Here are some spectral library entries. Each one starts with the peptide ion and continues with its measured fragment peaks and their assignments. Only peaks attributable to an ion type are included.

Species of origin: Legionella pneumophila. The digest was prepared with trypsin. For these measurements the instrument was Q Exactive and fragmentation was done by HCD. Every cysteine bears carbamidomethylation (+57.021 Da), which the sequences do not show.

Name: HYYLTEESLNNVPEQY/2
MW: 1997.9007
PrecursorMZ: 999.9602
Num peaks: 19
101.071 60 imm(Q)
182.081 68 y1
292.129 306 y2-H2O
293.113 234 y2-NH3
301.130 76 b2
310.140 343 y2
355.161 599 internal PEQ
518.225 70 y4-H2O
519.209 100 y4-NH3
536.236 999 y4
678.324 51 b5
807.370 60 b6
936.412 67 b7
1250.569 63 b10
1364.615 159 b11
1435.687 75 a12
1445.672 54 b12-H2O
1446.656 61 b12-NH3
1463.682 320 b12
Assignment confidence: 99%

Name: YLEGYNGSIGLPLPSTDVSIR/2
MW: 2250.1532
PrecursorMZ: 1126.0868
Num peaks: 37
136.076 110 imm(Y)
175.119 62 y1
187.071 28 internal EG
249.160 67 a2
277.155 78 b2
288.203 13 y2
335.135 24 internal GYN
350.134 32 internal EGY
375.235 86 y3
406.198 25 b3
463.219 30 b4
464.178 21 internal EGYN
474.304 101 y4
589.331 38 y5
598.288 59 a5
626.281 14 b5
690.378 14 y6
723.300 13 b6-NH3
777.411 20 y7
780.320 13 b7-NH3
797.346 14 b7
866.370 39 b8-H2O
874.463 543 y8
884.379 11 b8
979.452 25 b9-H2O
987.546 37 y9
1036.472 24 b10-H2O
1037.462 28 b10-NH3
1054.484 23 b10
1084.600 999 y10
1149.557 29 b11-H2O
1197.684 83 y11
1254.706 415 y12
1367.788 91 y13
1454.822 42 y14
1511.843 66 y15
1625.887 61 y16
Assignment confidence: 99%

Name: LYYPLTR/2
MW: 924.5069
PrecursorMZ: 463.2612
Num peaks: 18
136.076 999 imm(Y)
175.119 132 y1
183.149 30 internal PL-CO
197.129 73 internal LT-H2O
211.144 39 internal PL
215.139 69 internal LT
243.655 130 y4 2+
249.160 769 a2
276.167 25 y2
277.155 314 b2
325.187 56 y5 2+
389.250 65 y3
469.277 56 y4-NH3
486.304 876 y4
631.357 33 y5-H2O
632.339 38 b5-H2O
649.367 811 y5
812.431 205 y6
Assignment confidence: 99%

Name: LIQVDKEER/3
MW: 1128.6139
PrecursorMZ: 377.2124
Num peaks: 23
101.071 92 imm(Q)
102.055 56 imm(E)
158.093 53 y1-NH3
175.119 342 y1
199.181 999 a2
227.175 125 b2
242.150 263 internal IQ
244.129 101 internal DK
272.640 41 y4-NH3 2+
281.153 92 y4 2+
304.161 444 y2
338.667 85 y5 2+
388.201 66 y6 2+
433.204 291 y3
443.225 510 y7-H2O 2+
443.716 559 y7-NH3 2+
452.231 150 y7 2+
456.246 85 internal IQVD
508.772 143 y8 2+
561.299 312 y4
676.327 549 y5
775.395 413 y6
903.453 45 y7
Assignment confidence: 99%

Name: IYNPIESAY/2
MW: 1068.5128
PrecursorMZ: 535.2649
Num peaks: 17
102.055 30 imm(E)
136.076 754 imm(Y)
182.081 999 y1
249.160 93 a2
253.118 126 y2
277.155 69 b2
325.187 62 internal NPI
340.187 190 internal PIE
391.197 93 b3
427.219 35 internal PIES
454.229 47 internal NPIE
471.224 26 b4-NH3
488.251 70 b4
498.256 34 internal PIESA
573.340 38 a5
584.308 22 b5-NH3
601.335 41 b5
Assignment confidence: 99%